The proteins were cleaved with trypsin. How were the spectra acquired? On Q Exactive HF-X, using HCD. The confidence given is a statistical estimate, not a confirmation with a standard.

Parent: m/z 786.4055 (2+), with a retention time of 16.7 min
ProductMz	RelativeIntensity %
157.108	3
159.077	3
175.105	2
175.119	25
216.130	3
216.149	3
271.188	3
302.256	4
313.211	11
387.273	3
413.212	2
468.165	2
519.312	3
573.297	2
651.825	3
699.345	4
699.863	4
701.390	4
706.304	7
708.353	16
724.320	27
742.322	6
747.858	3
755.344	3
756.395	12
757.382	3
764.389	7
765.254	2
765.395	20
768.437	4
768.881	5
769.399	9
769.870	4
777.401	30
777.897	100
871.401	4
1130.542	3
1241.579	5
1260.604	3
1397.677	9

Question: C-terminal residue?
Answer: Arginine, R.

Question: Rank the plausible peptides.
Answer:
1. RREHYEKPTAER	confident

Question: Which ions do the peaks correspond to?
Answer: 777.897: p-17^2, 777.401: p-18^2, 175.119: y1, 708.353: y11^2, 313.211: b2, 1397.677: b11, 1241.579: y10-18, 699.345: b11^2, 701.390: y6, 871.401: b6, 1130.542: y9, 157.108: y1-18, 573.297: y5

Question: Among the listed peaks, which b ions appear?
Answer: b2, b6 and b11.